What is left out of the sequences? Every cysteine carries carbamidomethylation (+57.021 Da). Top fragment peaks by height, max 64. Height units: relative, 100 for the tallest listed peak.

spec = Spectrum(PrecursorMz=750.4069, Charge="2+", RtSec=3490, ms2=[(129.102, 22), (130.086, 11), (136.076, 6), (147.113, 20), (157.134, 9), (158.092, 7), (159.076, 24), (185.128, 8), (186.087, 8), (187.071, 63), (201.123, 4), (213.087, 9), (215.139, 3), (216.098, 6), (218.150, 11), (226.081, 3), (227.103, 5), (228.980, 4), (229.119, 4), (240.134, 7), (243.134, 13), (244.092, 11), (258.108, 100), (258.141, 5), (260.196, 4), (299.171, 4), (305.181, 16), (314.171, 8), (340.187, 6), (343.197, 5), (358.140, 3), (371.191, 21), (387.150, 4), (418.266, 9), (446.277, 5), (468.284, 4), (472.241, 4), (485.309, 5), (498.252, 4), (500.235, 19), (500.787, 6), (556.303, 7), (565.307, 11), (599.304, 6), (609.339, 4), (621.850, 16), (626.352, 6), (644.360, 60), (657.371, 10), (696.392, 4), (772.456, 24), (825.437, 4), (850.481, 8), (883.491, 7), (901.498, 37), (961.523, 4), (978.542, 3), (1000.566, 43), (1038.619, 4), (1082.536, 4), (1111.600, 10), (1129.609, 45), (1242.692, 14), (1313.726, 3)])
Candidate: DAALEVEKPEISAK (90%)
Modified residues: none
Chemical formula: C65H110N16O24
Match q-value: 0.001
Neutral mass: 1498.799 Da
Peptide ends: one end was not made by the enzyme
Stretches of unproven order: D1-A2, P9-E10
Fragment ions: y1-H2O (129.102) | y1-NH3 (130.086) | y1 (147.113) | int AL-CO (157.134) | a2 (159.076) | int AL (185.128) | b2 (187.071) | y2-NH3 (201.123) | int LE-CO (215.139) | y2 (218.150) | int PE (227.103) | int EV (229.119) | int LE (243.134) | b3 (258.108) | y3 (305.181) | int ALE (314.171) | int PEI (340.187) | a4 (343.197) | b4 (371.191) | y4 (418.266) | int KPEI (468.284) | a5 (472.241) | int PEISA (498.252) | b5 (500.235) | y9 2+ (500.787) | y10-H2O 2+ (556.303) | y10 2+ (565.307) | b6 (599.304) | y11 2+ (621.850) | y6-H2O (626.352) | y6 (644.360) | y12 2+ (657.371) | y7 (772.456) | y8-H2O (883.491) | y8 (901.498) | y9 (1000.566) | b10 (1082.536) | y10-H2O (1111.600) | y10 (1129.609) | y11 (1242.692) | y12 (1313.726)

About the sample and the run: Peptides were produced with trypsin as the protease. The measurements used Orbitrap Exploris 480 as the mass spectrometer and HCD for fragmentation.